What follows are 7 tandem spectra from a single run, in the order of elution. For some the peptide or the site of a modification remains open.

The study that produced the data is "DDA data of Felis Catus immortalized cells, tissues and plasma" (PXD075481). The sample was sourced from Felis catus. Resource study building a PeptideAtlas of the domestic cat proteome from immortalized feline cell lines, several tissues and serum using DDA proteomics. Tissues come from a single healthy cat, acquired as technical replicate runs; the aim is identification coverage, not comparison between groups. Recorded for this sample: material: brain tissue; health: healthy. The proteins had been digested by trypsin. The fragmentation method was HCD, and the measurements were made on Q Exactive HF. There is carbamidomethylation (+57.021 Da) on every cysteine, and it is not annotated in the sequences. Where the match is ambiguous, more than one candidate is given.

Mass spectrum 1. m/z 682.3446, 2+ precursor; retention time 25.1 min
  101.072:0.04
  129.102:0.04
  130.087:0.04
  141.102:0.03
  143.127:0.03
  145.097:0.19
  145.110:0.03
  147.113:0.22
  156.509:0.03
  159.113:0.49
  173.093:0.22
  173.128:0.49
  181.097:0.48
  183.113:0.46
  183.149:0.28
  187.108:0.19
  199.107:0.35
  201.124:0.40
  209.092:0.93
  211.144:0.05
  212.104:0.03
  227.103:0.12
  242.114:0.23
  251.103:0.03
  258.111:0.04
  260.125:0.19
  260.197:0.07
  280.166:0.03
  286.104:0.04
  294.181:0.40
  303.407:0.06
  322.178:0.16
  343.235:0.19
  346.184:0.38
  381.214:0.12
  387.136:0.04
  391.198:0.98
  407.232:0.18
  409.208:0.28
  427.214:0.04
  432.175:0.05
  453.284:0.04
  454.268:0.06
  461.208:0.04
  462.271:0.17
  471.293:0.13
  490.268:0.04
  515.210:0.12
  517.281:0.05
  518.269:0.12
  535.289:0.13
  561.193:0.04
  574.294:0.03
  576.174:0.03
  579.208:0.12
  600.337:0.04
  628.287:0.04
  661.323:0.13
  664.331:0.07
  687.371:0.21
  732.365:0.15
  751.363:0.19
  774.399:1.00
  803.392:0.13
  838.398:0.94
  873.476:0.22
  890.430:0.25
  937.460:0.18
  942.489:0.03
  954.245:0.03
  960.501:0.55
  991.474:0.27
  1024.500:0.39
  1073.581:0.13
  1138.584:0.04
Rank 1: EPISVSSEQM(+15.99)LK - highly likely, 90%
PTMs: oxidation on M10; Monoisotopic mass: 1362.6701 Da; Precursor error: +3.3 ppm; Bond coverage: 10 of 11; Residues the ladder does not order: E1-P2
Annotation: 101.072 = imm(Q); 129.102 = y1-H2O; 130.087 = y1-NH3; 147.113 = y1; 199.107 = a2; 209.092 = b2-H2O; 227.103 = b2; 260.197 = y2; 322.178 = b3-H2O; 343.235 = y3-CH4SO; 407.232 = y3; 409.208 = b4-H2O; 427.214 = b4; 432.175 = SSEQ internal; 471.293 = y4-CH4SO; 517.281 = y4-H2O; 518.269 = y4-NH3; 535.289 = y4; 600.337 = y5-CH4SO; 664.331 = y5; 687.371 = y6-CH4SO; 751.363 = y6; 774.399 = y7-CH4SO; 838.398 = y7; 937.460 = y8; 960.501 = y9-CH4SO; 1024.500 = y9; 1073.581 = y10-CH4SO

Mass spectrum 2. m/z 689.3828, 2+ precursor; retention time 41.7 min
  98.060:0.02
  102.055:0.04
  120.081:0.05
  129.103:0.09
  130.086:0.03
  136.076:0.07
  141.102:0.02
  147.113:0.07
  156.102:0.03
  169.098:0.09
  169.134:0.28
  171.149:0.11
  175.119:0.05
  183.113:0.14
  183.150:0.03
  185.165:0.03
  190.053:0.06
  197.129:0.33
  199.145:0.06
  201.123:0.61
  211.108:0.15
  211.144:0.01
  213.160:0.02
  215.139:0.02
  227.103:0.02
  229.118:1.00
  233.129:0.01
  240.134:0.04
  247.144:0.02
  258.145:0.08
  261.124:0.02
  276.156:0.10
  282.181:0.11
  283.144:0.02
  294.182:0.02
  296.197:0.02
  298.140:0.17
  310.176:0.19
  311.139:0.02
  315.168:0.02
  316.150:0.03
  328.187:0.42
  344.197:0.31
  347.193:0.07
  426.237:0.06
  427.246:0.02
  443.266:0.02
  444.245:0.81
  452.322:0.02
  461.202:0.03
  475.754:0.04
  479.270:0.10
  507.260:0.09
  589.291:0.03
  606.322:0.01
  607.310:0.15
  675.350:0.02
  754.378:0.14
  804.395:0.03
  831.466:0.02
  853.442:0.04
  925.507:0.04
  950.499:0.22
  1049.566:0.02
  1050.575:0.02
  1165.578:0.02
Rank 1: EVVVPVFYPAEK picked at isotope +1 - almost certain, 99%
PTMs: none; Monoisotopic mass: 1375.7388 Da; Bond coverage: 10 of 11; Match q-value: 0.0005; Residues the ladder does not order: E1-V2
Annotation: 102.055 = a1; 120.081 = imm(F); 129.103 = y1-H2O; 130.086 = y1-NH3; 136.076 = imm(Y); 141.102 = PA-CO internal; 147.113 = y1; 169.098 = PA internal; 169.134 = VP-CO internal; 171.149 = VV-CO internal; 197.129 = VP internal; 199.145 = VV internal; 201.123 = a2; 211.108 = b2-H2O; 229.118 = b2; 233.129 = YP-CO internal; 247.144 = VF internal; 258.145 = y2-H2O; 261.124 = YP internal; 276.156 = y2; 283.144 = FY-CO internal; 296.197 = VVP internal; 298.140 = PAE internal; 310.176 = b3-H2O; 311.139 = FY internal; 328.187 = b3; 344.197 = PVF internal; 347.193 = y3; 426.237 = y4-H2O; 443.266 = VPVF internal; 444.245 = y4; 461.202 = YPAE internal; 475.754 = y8^2; 507.260 = PVFY internal; 607.310 = y5; 675.350 = PVFYPA internal; 754.378 = y6; 853.442 = y7; 950.499 = y8; 1049.566 = y9; 1050.575 = y9 13C

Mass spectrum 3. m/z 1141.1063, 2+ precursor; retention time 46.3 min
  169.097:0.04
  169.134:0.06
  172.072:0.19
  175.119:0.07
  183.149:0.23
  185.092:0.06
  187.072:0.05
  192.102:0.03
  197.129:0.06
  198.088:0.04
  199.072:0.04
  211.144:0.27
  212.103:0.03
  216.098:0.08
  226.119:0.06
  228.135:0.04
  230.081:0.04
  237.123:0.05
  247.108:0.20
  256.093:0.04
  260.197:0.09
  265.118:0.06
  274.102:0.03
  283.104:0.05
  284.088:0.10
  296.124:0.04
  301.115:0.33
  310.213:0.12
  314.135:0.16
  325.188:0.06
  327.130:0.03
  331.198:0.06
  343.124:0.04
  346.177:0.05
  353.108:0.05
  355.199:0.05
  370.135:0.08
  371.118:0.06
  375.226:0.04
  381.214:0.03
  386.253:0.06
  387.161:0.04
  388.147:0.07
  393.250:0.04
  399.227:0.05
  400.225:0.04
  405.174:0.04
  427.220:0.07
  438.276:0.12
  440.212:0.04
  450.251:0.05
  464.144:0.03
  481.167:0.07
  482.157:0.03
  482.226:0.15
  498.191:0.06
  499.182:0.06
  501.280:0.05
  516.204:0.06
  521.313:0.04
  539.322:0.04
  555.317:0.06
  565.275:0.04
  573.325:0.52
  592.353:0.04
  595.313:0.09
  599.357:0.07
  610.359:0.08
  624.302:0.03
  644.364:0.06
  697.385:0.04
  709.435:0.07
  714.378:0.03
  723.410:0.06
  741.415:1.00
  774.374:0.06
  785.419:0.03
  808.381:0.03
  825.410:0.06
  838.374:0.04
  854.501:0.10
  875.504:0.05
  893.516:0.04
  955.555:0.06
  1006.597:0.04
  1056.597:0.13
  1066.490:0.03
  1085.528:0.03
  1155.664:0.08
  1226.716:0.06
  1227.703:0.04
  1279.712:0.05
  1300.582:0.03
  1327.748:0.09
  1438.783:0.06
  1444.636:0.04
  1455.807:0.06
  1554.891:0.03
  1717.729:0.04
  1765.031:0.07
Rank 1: NGESQPLVQTAVTTIPAPTDLK picked at isotope +1 - almost certain, 99%
PTMs: none; Monoisotopic mass: 2279.2009 Da; Bond coverage: 16 of 21; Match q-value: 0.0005; Residues the ladder does not order: N1-G2, P6-L7, T10-A11, P18-T19, L21-K22
Annotation: 169.097 = PA internal; 172.072 = b2; 183.149 = PL-CO internal; 187.072 = GE internal; 198.088 = SQ-H2O internal; 211.144 = PL internal; 216.098 = SQ internal; 226.119 = QP internal; 228.135 = VQ internal; 256.093 = GES-H2O internal; 260.197 = y2; 274.102 = GES internal; 283.104 = b3-H2O; 284.088 = b3-NH3; 296.124 = PTD-H2O internal; 301.115 = b3; 310.213 = PLV internal; 314.135 = PTD internal; 370.135 = b4-H2O; 371.118 = b4-NH3; 375.226 = y3; 388.147 = b4; 427.220 = PTDL internal; 482.226 = PAPTD internal; 498.191 = b5-H2O; 499.182 = b5-NH3; 516.204 = b5; 539.322 = PLVQT internal; 555.317 = y5-H2O; 573.325 = y5; 595.313 = PAPTDL internal; 610.359 = PLVQTA internal; 644.364 = y6; 723.410 = y7-H2O; 741.415 = y7; 808.381 = b8-NH3; 825.410 = b8; 854.501 = y8; 955.555 = y9; 1056.597 = y10; 1155.664 = y11; 1327.748 = y13; 1438.783 = y14-NH3; 1455.807 = y14; 1554.891 = y15

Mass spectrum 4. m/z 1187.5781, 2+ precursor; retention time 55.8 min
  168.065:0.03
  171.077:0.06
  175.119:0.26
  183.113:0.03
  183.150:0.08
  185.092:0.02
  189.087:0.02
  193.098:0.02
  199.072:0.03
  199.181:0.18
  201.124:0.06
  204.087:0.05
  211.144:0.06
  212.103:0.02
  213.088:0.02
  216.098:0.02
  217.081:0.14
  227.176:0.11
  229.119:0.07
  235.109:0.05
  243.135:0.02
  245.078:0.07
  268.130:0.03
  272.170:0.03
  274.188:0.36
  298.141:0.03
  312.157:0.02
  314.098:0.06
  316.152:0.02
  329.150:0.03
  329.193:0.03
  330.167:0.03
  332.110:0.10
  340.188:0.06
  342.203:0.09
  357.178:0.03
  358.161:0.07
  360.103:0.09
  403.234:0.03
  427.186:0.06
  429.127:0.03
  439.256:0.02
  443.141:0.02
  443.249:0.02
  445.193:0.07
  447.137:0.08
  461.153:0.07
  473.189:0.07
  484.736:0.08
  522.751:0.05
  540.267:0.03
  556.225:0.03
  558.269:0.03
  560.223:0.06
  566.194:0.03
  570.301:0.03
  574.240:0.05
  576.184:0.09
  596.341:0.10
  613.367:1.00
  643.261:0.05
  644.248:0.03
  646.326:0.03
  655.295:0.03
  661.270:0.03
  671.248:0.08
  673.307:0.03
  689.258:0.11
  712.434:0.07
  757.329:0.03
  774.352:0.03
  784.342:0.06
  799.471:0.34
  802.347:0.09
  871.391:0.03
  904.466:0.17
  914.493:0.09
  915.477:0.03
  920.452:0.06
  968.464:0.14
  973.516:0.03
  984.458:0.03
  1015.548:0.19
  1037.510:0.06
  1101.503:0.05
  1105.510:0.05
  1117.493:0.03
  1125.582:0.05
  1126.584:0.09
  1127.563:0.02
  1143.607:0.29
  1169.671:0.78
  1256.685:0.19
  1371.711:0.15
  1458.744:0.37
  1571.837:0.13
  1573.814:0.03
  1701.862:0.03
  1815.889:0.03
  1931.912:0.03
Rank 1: LLDTDDELSDIQTDSVPLEVR picked at isotope +1 - almost certain, 99%
PTMs: none; Monoisotopic mass: 2372.1595 Da; Bond coverage: 18 of 20; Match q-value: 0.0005; Residues the ladder does not order: P17-L18
Annotation: 175.119 = y1; 183.113 = LS-H2O internal; 183.150 = PL-CO internal; 189.087 = DT-CO internal; 199.072 = DT-H2O internal; 199.181 = a2; 201.124 = LS internal; 211.144 = PL internal; 217.081 = DT internal; 227.176 = b2; 229.119 = LD internal; 243.135 = EL internal; 245.078 = DE internal; 274.188 = y2; 298.141 = LSD-H2O internal; 312.157 = LDT-H2O internal; 314.098 = DTD-H2O internal; 316.152 = LSD internal; 330.167 = LDT internal; 332.110 = DTD internal; 340.188 = PLE internal; 342.203 = b3; 357.178 = DIQ internal; 358.161 = DEL internal; 360.103 = DDE internal; 403.234 = y3; 439.256 = VPLE internal; 443.249 = b4; 445.193 = LDTD internal; 447.137 = DTDD internal; 461.153 = TDDE internal; 473.189 = DDEL internal; 540.267 = b5-H2O; 596.341 = y5-NH3; 613.367 = y5; 655.295 = b6-H2O; 673.307 = b6; 712.434 = y6; 774.352 = a7; 784.342 = b7-H2O; 799.471 = y7; 802.347 = b7; 914.493 = y8; 984.458 = b9-H2O; 1015.548 = y9; 1117.493 = b10; 1125.582 = y10-H2O; 1126.584 = y10-NH3; 1143.607 = y10; 1256.685 = y11; 1371.711 = y12; 1458.744 = y13; 1571.837 = y14; 1815.889 = y16

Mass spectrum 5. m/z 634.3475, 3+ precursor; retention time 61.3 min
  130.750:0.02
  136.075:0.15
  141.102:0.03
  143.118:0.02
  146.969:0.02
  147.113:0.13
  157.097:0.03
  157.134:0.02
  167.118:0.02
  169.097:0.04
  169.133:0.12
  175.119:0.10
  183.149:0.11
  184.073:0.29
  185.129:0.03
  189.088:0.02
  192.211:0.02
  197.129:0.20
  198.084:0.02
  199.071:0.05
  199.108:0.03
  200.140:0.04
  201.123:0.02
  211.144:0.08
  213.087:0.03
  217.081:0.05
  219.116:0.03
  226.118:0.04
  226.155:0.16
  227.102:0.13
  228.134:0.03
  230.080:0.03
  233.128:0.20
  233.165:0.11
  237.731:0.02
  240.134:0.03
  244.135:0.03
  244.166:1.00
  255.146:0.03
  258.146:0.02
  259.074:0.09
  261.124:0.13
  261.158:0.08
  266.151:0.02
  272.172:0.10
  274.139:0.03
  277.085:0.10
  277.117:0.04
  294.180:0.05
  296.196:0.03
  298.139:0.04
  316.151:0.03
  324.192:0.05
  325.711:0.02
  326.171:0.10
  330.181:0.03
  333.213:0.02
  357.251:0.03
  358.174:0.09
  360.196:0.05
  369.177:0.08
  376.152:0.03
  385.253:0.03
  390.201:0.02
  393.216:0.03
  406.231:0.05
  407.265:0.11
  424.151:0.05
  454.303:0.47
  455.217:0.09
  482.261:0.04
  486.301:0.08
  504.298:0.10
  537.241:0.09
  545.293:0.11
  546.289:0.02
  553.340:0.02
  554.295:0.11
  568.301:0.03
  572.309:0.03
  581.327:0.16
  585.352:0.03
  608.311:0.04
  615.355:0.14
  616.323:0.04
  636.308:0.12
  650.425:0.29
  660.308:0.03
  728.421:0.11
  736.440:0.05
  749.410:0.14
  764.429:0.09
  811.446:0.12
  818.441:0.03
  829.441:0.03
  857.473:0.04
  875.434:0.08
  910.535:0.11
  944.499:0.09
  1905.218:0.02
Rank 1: LFEM(+15.99)VLGSPPYPVPLPK picked at isotope +1 - almost certain, 99%
PTMs: oxidation on M4; Monoisotopic mass: 1899.0216 Da; Bond coverage: 11 of 16; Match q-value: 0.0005; Residues the ladder does not order: L1-F2, L6-S8, P10-Y11, P12-V13
Annotation: 136.075 = imm(Y); 147.113 = y1; 226.155 = y2-H2O; 233.165 = a2; 240.134 = LGS-H2O internal; 244.166 = y2; 258.146 = LGS internal; 261.158 = b2; 294.180 = PVP internal; 325.711 = y6^2; 357.251 = y3; 358.174 = PPY internal; 360.196 = M(+15.99)VL internal; 376.152 = EM(+15.99)V internal; 390.201 = b3; 407.265 = PVPL internal; 424.151 = FEM(+15.99) internal; 454.303 = y4; 504.298 = y9^2; 537.241 = b4; 554.295 = PPYPV internal; 572.309 = b5-CH4SO; 608.311 = a5; 636.308 = b5; 650.425 = y6; 811.446 = y15-H2O^2; 829.441 = b8-CH4SO; 875.434 = b8-H2O; 910.535 = y8

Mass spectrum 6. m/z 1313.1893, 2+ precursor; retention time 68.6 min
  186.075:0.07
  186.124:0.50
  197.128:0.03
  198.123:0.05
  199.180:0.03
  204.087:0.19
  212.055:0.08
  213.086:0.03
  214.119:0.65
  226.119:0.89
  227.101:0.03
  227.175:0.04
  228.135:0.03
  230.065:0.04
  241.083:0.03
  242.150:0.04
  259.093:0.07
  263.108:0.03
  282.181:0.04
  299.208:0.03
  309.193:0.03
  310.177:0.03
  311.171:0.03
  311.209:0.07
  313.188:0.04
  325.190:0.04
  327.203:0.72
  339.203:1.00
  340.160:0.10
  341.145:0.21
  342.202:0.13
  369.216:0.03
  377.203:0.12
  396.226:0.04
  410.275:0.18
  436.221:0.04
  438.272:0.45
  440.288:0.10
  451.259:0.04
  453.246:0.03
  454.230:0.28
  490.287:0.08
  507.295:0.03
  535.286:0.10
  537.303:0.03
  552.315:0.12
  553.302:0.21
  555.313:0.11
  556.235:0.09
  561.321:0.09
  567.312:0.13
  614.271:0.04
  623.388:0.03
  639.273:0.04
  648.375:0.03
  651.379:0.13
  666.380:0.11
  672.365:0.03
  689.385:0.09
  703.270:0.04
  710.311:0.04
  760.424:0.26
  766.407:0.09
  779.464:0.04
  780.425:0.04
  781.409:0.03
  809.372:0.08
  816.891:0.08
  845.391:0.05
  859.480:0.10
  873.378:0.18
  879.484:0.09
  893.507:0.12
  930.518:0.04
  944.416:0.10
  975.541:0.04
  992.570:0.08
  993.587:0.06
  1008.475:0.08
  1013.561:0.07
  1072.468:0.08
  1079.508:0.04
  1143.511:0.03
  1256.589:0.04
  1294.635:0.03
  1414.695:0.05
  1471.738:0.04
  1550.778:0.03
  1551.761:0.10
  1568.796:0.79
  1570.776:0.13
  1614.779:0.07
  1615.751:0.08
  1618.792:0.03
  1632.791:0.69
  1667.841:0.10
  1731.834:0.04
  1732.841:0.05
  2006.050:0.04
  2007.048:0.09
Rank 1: NVLLDPQLVPGGGASEM(+15.99)AVAQALTEK picked at isotope +1 - about even, 60%; or NVLLDPQLVP(+15.99)GGGASEMAVAQALTEK picked at isotope +1 - about even, 40%
Localization is not certain.
Annotation, assuming the first: 186.124 = a2; 214.119 = b2; 242.150 = AVA internal; 299.208 = a3; 309.193 = b3-H2O; 310.177 = b3-NH3; 311.171 = VPGG internal; 313.188 = QAL internal; 327.203 = b3; 339.203 = PQL internal; 340.160 = PGGGA internal; 341.145 = DPQ internal; 342.202 = LLD internal; 377.203 = y3; 438.272 = PQLV internal; 440.288 = b4; 454.230 = LDPQ internal; 490.287 = y4; 537.303 = b5-H2O; 555.313 = b5; 561.321 = y5; 672.365 = y6-NH3; 689.385 = y6; 760.424 = y7; 780.425 = b7; 816.891 = y17^2; 859.480 = y8; 893.507 = b8; 930.518 = y9; 975.541 = b9-NH3; 992.570 = b9; 1013.561 = y10-CH4SO; 1471.738 = y16-CH4SO; 1568.796 = y17-CH4SO; 1614.779 = y17-H2O; 1615.751 = y17-NH3; 1632.791 = y17; 1731.834 = y18; 1732.841 = y18 13C; 2006.050 = y21-CH4SO; 2007.048 = y21-CH4SO 13C

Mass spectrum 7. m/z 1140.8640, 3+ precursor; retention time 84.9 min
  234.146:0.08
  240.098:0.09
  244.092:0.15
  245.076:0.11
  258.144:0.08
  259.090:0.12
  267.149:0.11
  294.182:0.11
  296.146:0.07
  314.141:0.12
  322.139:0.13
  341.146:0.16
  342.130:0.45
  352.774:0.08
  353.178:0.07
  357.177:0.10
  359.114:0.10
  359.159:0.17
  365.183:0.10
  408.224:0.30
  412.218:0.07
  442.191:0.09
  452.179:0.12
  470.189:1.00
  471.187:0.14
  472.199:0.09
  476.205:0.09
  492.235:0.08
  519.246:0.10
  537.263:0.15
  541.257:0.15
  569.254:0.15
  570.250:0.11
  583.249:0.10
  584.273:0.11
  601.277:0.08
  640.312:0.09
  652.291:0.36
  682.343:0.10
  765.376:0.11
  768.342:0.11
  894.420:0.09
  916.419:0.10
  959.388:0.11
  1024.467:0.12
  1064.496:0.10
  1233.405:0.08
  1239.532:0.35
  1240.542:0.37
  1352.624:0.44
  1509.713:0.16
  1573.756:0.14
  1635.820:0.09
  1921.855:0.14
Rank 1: AGTEELDDQIQANLPDEQ(+0.98)VLSEEEIDENFK picked at isotope +1 - about even, 40%; or AGTEELDDQIQANLPDEQVLSEEEIDENFK picked at isotope +2 - less likely, 35%; or AGTEELDDQIQAN(+0.98)LPDEQVLSEEEIDENFK picked at isotope +1 - less likely, 10%
Deamidation and a 13C precursor both add about 1 Da.
Annotation, assuming the first: 244.092 = DQ internal; 245.076 = DE internal; 259.090 = EE internal; 294.182 = y2; 341.146 = b4-H2O; 342.130 = PDE internal; 357.177 = DQI internal; 359.159 = b4; 408.224 = y3; 470.189 = b5-H2O; 472.199 = LDDQ internal; 537.263 = y4; 601.277 = b6; 652.291 = y5; 765.376 = y6; 894.420 = y7; 959.388 = b9; 1239.532 = y10; 1240.542 = y10 13C; 1352.624 = y11; 1921.855 = y16